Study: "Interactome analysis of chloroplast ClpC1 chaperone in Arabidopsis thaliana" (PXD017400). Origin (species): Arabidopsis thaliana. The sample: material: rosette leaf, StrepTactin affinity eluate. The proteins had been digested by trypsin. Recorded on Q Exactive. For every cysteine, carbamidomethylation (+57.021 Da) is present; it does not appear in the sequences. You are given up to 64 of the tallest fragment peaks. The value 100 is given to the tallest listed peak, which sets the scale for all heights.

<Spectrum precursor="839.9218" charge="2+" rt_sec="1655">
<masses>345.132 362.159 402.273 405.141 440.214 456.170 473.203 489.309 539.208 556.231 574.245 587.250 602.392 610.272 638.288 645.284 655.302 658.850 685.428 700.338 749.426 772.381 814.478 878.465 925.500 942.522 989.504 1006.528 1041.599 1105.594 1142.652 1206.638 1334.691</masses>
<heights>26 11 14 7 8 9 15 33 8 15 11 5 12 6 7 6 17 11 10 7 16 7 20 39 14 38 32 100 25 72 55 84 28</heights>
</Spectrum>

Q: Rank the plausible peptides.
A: {"TNEQTVQEM[Oxidation]LSLAAK": 0.99}

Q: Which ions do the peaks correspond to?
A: 402.273: y4, 456.170: b4-NH3, 473.203: b4, 489.309: y5, 556.231: b5-H2O, 574.245: b5, 602.392: y6, 655.302: b6-H2O, 658.850: y12-H2O^2+, 685.428: y7-CH4SO, 749.426: y7, 878.465: y8, 989.504: y9-NH3, 1006.528: y9, 1041.599: y10-CH4SO, 1105.594: y10, 1142.652: y11-CH4SO, 1206.638: y11, 1334.691: y12

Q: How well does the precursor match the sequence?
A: That is an error of +2.8 ppm, since the calculated m/z is 839.9195.

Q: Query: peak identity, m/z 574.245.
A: The ion b5 accounts for m/z 574.245: the first 5 residues (TNEQT), charge 1+.

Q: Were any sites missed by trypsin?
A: No missed cleavages.

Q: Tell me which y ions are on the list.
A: y4, y5, y6, y7, y8, y9, y10, y11 and y12.